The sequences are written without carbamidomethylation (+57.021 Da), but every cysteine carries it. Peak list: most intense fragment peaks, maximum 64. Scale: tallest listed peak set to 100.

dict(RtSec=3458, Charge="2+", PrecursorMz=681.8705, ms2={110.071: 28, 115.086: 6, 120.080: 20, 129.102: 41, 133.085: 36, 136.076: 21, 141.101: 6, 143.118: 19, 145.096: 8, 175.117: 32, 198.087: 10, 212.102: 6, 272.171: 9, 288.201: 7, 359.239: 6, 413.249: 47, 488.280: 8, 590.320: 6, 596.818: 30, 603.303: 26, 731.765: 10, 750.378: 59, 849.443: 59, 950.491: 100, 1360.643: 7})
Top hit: GLK(gg)TVFDEAIR - 0.99
Formula: C60H99N17O19; Calculated mass: 1361.7303 Da; Error: -2.8 ppm; Matched intensity: 68%; Bonds covered: 9 of 10; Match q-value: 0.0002; Neutral mass: 1361.726 Da; Residues the ladder does not order: G1-L2
Assignments: F immonium at 120.080, a2 at 143.118, y1 at 175.117, y2 at 288.201, y3 at 359.239, b3 at 413.249, y4 at 488.280, y9²⁺ at 596.818, y5 at 603.303, y6 at 750.378, y7 at 849.443, y8 at 950.491

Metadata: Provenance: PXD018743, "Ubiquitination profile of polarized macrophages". The sample material stems from Mus musculus. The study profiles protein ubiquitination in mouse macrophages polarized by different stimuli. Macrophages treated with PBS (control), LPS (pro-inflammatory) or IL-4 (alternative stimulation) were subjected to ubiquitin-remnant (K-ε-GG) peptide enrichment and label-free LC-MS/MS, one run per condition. Digestion protease: trypsin. Fragmentation: HCD; instrument: Q Exactive.